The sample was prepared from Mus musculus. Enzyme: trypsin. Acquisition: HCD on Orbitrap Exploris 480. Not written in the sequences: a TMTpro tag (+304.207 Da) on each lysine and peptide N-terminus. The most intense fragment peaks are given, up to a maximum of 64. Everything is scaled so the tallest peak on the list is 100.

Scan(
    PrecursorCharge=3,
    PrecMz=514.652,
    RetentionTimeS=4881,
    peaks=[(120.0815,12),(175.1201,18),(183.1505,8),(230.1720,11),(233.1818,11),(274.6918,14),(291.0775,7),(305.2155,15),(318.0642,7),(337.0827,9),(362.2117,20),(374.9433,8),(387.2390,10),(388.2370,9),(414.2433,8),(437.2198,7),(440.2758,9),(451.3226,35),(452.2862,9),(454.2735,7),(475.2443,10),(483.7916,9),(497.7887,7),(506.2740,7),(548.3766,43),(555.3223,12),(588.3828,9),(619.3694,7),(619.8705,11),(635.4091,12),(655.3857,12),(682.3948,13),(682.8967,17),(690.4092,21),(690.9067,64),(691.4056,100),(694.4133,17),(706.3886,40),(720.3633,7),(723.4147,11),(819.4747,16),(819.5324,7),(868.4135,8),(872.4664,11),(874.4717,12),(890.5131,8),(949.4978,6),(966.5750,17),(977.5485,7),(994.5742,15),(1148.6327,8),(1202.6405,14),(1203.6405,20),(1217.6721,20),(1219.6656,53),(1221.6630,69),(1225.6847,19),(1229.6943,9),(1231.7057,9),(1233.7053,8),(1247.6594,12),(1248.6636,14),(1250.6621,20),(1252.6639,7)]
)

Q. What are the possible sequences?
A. FRDIASPK (98%)

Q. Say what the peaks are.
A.
| m/z | ion |
|---|---|
| 120.0815 | imm(F) |
| 274.6918 | y2^2 |
| 305.2155 | intact tag |
| 362.2117 | b3^2 |
| 451.3226 | y1 |
| 452.2862 | b1 |
| 454.2735 | b5^2 |
| 497.7887 | b6^2 |
| 548.3766 | y2 |
| 635.4091 | y3 |
| 706.3886 | b3-NH3 |
| 723.4147 | b3 |
| 819.4747 | b4-NH3 |
| 819.5324 | y5 |
| 890.5131 | b5-NH3 |
| 966.5750 | a6 |
| 977.5485 | b6-NH3 |
| 994.5742 | b6 |